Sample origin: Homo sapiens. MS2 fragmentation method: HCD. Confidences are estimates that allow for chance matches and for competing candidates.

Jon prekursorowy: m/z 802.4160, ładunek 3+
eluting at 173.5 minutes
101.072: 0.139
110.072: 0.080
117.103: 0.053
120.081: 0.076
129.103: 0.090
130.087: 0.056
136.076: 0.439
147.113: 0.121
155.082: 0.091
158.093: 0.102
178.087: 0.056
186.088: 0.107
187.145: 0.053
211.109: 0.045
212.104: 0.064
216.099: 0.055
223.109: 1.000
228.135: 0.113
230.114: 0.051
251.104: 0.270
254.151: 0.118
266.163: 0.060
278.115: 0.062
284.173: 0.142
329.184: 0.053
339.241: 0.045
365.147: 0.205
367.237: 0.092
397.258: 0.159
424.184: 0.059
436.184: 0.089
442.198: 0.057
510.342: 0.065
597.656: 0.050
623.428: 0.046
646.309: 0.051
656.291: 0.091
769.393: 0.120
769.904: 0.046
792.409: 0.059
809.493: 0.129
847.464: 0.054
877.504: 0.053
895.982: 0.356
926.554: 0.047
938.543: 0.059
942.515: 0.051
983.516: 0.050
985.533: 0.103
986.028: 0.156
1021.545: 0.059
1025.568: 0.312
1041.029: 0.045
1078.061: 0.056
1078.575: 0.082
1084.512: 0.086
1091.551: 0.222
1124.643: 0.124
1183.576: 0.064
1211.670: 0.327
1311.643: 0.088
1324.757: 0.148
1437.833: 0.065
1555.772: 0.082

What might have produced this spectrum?
SYNASETSQLLSVSEGELILHK
Probability: 99%

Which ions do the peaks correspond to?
[(101.072, "imm. Q"), (110.072, "imm. H"), (129.103, "y1-H2O"), (130.087, "y1-NH3"), (136.076, "imm. Y"), (147.113, "y1"), (158.093, "internal NA-CO"), (186.088, "internal NA"), (216.099, "internal SQ"), (223.109, "a2"), (251.104, "b2"), (266.163, "y2-H2O"), (278.115, "internal YN"), (284.173, "y2"), (329.184, "internal SQL"), (365.147, "b3"), (397.258, "y3"), (436.184, "b4"), (510.342, "y4"), (623.428, "y5"), (809.493, "y7"), (938.543, "y8"), (985.533, "y18^2+"), (986.028, "y18^2+ iso1"), (1025.568, "y9"), (1078.061, "y20^2+"), (1124.643, "y10"), (1211.670, "y11"), (1324.757, "y12"), (1437.833, "y13")]

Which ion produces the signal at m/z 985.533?
Peak at m/z 985.533, assigned y18^2+: the last 18 residues (SETSQLLSVSEGELILHK), charge 2+.

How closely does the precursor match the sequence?
The calculated m/z equals 802.4113; accordingly, the error equals +5.8 ppm.